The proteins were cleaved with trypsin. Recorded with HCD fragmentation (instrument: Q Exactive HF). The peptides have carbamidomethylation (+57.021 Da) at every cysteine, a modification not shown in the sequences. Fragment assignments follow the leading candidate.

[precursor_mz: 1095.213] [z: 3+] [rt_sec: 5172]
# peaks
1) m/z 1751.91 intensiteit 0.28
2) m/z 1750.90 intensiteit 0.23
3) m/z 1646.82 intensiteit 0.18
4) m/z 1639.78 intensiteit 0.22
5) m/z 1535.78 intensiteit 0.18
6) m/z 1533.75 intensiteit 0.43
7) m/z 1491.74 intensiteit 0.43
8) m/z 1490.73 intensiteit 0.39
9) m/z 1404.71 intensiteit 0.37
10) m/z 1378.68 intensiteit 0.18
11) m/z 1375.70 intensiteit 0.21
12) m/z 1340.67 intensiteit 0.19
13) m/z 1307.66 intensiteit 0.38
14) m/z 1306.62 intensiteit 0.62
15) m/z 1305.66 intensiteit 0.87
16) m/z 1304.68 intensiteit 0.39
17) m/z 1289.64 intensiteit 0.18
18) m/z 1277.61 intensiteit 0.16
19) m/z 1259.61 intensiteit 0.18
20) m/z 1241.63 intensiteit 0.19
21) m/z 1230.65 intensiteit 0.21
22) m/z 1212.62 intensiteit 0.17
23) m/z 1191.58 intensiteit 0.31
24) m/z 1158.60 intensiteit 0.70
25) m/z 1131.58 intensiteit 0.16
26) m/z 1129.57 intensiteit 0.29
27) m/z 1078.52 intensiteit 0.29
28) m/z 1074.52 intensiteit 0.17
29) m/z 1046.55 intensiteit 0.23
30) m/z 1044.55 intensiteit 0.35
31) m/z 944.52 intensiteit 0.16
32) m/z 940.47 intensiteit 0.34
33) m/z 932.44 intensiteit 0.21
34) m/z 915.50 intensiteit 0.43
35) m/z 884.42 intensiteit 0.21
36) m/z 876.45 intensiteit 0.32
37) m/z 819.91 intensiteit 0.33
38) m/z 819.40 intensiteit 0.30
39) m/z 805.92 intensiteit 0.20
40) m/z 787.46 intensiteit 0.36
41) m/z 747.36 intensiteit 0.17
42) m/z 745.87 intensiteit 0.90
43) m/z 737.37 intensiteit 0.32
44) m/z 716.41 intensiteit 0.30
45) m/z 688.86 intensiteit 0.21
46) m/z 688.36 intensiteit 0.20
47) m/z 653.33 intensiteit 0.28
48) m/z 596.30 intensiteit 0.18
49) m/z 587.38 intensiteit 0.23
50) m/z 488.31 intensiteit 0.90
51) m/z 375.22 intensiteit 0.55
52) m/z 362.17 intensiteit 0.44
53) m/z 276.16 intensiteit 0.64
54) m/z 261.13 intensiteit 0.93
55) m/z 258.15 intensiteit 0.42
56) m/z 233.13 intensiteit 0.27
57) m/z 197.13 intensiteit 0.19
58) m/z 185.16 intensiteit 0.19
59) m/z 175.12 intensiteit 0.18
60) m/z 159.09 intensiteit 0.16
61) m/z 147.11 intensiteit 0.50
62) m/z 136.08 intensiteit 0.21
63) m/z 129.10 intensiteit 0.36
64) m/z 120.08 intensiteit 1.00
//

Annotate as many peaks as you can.
120.08	immonium F
129.10	y1-H2O
147.11	y1
197.13	b2-CH4SO
233.13	a2
258.15	y2-H2O
261.13	b2
276.16	y2
362.17	b3
375.22	y3
488.31	y4
587.38	y5
596.30	b10^2+
653.33	y11^2+
688.36	b12^2+
716.41	y6
745.87	b13^2+
787.46	y7
819.40	b14^2+
915.50	y8
940.47	b16^2+
1044.55	y9
1078.52	b9
1158.60	y10
1191.58	b10
1241.63	y11-CH4SO
1304.68	b11
1305.66	y11
1375.70	b12
1404.71	y12
1490.73	b13
1491.74	b13 isotope
1533.75	y13
1646.82	y14
1750.90	b15
1751.91	b15 isotope

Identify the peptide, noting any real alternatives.
M[Oxidation]LTPTFHFSILADFLEVM[Oxidation]NEQAEVLVEK (almost certain, 99%)

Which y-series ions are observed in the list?
y1, y2, y3, y4, y5, y6, y7, y8, y9, y10, y11, y12, y13 and y14.

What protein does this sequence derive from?
aromatase (SMAX5B_011491, A0A2U9BMZ4), residues 142 to 169 (shared; other genes: 2).

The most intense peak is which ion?
The identity of the m/z 120.08 peak is immonium F: the immonium ion of phenylalanine.

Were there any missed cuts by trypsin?
Missed sites: 0.